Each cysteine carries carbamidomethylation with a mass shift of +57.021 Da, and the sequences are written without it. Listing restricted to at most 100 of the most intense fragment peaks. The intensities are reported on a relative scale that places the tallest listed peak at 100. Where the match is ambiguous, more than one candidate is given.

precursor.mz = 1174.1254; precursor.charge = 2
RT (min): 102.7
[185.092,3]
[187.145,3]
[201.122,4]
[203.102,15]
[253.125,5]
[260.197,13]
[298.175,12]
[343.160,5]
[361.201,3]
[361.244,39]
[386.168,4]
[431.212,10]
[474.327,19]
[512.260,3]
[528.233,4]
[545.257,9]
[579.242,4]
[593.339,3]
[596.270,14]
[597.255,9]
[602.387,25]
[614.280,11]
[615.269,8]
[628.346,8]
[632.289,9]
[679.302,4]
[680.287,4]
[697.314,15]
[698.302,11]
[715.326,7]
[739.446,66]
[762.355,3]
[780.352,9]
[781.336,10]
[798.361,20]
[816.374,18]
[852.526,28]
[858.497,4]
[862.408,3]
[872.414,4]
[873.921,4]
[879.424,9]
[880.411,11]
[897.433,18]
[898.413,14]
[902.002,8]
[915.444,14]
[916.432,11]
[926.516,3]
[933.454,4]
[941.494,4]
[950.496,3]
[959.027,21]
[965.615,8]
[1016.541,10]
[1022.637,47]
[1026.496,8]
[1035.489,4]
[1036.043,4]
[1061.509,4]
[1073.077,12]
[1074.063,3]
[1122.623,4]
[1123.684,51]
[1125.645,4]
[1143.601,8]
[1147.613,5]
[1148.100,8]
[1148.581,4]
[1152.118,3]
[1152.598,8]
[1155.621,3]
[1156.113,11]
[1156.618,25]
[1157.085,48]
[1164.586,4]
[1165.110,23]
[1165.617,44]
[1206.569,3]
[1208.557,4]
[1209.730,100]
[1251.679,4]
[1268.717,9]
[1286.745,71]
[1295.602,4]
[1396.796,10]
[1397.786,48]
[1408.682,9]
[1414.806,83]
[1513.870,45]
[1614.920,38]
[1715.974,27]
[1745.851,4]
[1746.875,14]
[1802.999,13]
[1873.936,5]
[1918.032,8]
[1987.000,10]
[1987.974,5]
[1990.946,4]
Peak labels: 260.197: y2, 361.244: y3, 474.327: y4, 602.387: y5, 739.446: y6, 852.526: y7, 965.615: y8, 1022.637: y9, 1123.684: y10, 1286.745: y11, 1414.806: y12, 1513.870: y13, 1614.920: y14, 1715.974: y15, 858.497: y15²⁺, 1802.999: y16, 902.002: y16²⁺, 959.027: y17²⁺, 1016.541: y18²⁺, 1073.077: y19²⁺, 203.102: b2, 431.212: b4, 545.257: b5, 632.289: b6, 933.454: b9, 1061.509: b10, 1745.851: b16, 1873.936: b17, 1987.000: b18, 1396.796: y12-H2O, 1397.786: y12-NH3, 185.092: b2-H2O, 298.175: b3-H2O, 528.233: b5-NH3, 614.280: b6-H2O, 615.269: b6-NH3, 715.326: b7-H2O, 816.374: b8-H2O, 915.444: b9-H2O, 916.432: b9-NH3, 1206.569: b11-H2O, 1165.110: precursor-H2O²⁺, 1165.617: precursor-NH3²⁺, 201.122: int(TV), 343.160: int(LDN)
Peptide candidates:
1) TTLDNSTTVQYTGLIHQLTIK (0.99)
Molecular formula: C103H171N27O35 | Explained intensity: 64% | Bonds covered: 18 of 20 | From protein: Dynein light chain roadblock (NEMVEDRAFT_v1g237378, A7SMZ7) | Taxon: Nematostella vectensis

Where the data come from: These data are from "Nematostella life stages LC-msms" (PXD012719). The sample was prepared from Nematostella vectensis. Proteolysis was carried out with trypsin. Instrument = Q Exactive; fragmentation = HCD.